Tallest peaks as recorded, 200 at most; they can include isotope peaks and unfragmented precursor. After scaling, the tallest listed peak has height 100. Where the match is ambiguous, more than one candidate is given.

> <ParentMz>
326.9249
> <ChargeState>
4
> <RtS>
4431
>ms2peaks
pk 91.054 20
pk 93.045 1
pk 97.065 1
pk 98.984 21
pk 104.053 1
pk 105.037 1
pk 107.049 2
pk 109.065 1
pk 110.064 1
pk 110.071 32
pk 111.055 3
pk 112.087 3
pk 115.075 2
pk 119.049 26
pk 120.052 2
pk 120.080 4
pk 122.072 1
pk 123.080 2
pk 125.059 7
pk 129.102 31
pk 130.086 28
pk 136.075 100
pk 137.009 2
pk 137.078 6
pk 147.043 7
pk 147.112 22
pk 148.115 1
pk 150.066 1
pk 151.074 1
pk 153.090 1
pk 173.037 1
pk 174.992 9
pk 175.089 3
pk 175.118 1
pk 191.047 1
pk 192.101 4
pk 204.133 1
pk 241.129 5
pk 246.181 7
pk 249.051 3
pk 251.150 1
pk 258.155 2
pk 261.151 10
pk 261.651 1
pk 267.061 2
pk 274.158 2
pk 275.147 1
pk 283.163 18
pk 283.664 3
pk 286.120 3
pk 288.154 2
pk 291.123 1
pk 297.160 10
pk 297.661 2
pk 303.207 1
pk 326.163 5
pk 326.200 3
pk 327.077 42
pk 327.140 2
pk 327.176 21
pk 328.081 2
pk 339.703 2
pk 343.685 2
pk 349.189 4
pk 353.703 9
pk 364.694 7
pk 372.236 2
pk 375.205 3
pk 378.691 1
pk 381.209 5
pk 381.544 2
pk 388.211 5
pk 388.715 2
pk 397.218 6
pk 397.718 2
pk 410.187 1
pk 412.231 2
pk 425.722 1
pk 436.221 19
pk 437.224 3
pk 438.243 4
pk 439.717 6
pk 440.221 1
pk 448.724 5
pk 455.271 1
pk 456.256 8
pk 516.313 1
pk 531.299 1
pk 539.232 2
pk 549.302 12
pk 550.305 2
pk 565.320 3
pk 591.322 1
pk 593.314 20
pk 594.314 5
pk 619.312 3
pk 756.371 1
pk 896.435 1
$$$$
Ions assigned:
- 147.112: y1 +K
- 246.181: y2 +V
- 349.189: y3 +C
- 436.221: y4 +S
- 549.302: y5 +L
- 343.685: y6(2+) +H
- 381.209: y10(3+)
- 619.312: b5
- 756.371: b6 +H
- 378.691: b6(2+)
- 129.102: y1-18
- 130.086: y1-17
- 531.299: y5-18
- 591.322: a5
- 173.037: int(SC-18)
- 191.047: int(SC)
- 251.150: int(HL)
- 258.155: int(TR)
- 456.256: int(TRPT)
- 110.071: imm(H)
- 112.087: imm(R-17)
- 136.075: imm(Y)
- 137.078: imm(Y) isotope
- 148.115: y1 isotope
- 381.544: y10(3+) isotope
- 437.224: y4 isotope
- 550.305: y5 isotope
Sequence: YTRPTHLSCVK
Match confidence: almost certain
Calculated mass: 1303.6707 Da
Intensity explained: 46%
Bond coverage: 7 of 10
Observed mass: 1303.670 Da
Order taken from the database: T2-T5

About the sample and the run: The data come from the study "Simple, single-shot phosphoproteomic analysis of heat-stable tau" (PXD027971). Species listed for the study: Macaca mulatta and Rattus norvegicus. Experimental condition: material: dorsolateral prefrontal cortex; time: 25.3 years of age; age group: aged; extract: heat-stable fraction, total lysate (unenriched). Proteins were proteolysed with trypsin. The data come from Q Exactive.